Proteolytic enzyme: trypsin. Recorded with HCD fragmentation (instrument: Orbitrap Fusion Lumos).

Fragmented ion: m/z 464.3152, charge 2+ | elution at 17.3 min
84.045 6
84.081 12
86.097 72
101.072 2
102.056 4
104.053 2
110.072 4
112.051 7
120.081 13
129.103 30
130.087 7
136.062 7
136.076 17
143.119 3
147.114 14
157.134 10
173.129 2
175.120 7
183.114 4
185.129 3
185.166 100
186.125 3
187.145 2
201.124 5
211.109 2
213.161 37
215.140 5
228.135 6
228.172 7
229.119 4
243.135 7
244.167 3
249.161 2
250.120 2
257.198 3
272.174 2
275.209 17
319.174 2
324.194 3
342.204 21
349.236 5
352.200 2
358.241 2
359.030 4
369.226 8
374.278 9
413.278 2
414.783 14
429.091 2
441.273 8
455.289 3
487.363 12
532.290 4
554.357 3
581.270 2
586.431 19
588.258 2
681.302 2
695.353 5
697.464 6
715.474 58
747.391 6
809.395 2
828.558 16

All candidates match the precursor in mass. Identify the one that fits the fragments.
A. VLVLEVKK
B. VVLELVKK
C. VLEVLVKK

Candidate C, VLEVLVKK. In terms of matched b and y ions, the counts are 9 for A, 8 for B and 13 for C.

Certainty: secure, 99%
Labelled peaks:
E-H2O immonium 84.045
K-NH3 immonium 84.081
L/I immonium 86.097
E immonium 102.056
y1-H2O 129.103
y1-NH3 130.087
y1 147.114
a2 185.166
internal-EV-CO 201.124
internal-EV-H2O 211.109
b2 213.161
internal-LE-CO 215.140
internal-VK 228.172
internal-EV 229.119
internal-LE 243.135
y2-H2O 257.198
y2 275.209
b3-H2O 324.194
b3 342.204
y6-H2O²⁺ 349.236
y6²⁺ 358.241
y3 374.278
a4 413.278
y7²⁺ 414.783
b4 441.273
internal-LEVL 455.289
y4 487.363
b5 554.357
y5 586.431
y6-H2O 697.464
y6 715.474
y7 828.558